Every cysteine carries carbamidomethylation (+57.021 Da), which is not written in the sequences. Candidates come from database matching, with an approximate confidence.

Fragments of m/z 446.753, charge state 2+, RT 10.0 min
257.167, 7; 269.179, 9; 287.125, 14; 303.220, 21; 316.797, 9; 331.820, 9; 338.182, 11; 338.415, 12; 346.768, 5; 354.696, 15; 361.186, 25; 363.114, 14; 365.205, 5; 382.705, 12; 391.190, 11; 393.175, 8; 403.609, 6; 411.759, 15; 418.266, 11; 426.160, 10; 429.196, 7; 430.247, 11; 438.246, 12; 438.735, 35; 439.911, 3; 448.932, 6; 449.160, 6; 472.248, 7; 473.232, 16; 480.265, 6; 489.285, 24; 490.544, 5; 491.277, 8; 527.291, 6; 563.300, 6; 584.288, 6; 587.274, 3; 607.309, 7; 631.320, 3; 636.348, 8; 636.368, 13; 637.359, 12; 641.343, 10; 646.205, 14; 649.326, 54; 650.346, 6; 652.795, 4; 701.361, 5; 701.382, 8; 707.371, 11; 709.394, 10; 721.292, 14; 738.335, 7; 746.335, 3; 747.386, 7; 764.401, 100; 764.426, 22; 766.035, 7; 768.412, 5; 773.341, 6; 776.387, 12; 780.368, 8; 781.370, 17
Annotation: 361.186 (y3 +GER) | 489.285 (y4 +K) | 636.348 (y5 +F) | 707.371 (y6 +A) | 764.401 (y7 +G) | 382.705 (y7 2+) | 472.248 (y4-NH3) | 747.386 (y7-NH3) | 701.361 (b7-NH3) | 438.246 (precursor-NH3 2+)
Putative peptide: KGAFKGER
Match probability: 99%
PTMs: none
Molecular formula: C39H65N13O11
Monoisotopic mass: 891.4926 Da
Share of listed intensity explained: 28%
Bonds covered: 5 of 7
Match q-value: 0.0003
Species: Caulobacter vibrioides
Observed mass: 891.491 Da
Order taken from the database: G6-R8

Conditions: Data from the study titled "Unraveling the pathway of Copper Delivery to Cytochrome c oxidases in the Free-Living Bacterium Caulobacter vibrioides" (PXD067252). The sample was prepared from Caulobacter vibrioides NA1000. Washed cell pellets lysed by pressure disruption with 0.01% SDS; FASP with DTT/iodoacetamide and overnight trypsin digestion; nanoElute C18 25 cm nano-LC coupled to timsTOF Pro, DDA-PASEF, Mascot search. Recorded for this sample: strain: NA1000; material: whole cells. The proteins were cleaved with trypsin. MS instrument: timsTOF Pro.